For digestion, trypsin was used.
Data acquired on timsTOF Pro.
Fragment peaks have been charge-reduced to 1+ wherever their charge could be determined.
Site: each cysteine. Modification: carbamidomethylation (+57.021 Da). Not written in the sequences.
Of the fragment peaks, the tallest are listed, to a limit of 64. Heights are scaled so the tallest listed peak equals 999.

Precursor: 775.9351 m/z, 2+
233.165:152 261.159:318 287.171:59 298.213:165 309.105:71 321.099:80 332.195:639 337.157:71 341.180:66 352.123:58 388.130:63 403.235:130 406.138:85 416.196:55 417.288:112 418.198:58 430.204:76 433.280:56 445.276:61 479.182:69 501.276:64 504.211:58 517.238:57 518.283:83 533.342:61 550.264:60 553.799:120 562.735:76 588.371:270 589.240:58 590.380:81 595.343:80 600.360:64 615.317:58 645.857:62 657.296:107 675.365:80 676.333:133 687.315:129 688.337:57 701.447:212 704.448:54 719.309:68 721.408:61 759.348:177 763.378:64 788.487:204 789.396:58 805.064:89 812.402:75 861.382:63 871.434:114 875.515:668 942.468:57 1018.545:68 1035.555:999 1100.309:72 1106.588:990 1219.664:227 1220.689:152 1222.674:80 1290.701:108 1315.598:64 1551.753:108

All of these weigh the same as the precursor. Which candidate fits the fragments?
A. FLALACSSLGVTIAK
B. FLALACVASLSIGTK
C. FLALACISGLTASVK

A, that is, FLALACSSLGVTIAK. Matches (b and y ions) = 15 for A, 11 for B and 11 for C.

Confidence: 0.99
Peak identities:
mz,ion
233.17,a2
261.16,b2
298.21,internal LAL
332.20,b3
406.14,internal ACSS
416.20,internal ALAC
445.28,b4
518.28,y10++
553.80,y11++
588.37,y6
645.86,y13++
701.45,y7
763.38,b7
788.49,y8
875.52,y9
1035.56,y10
1106.59,y11
1219.66,y12
1290.70,y13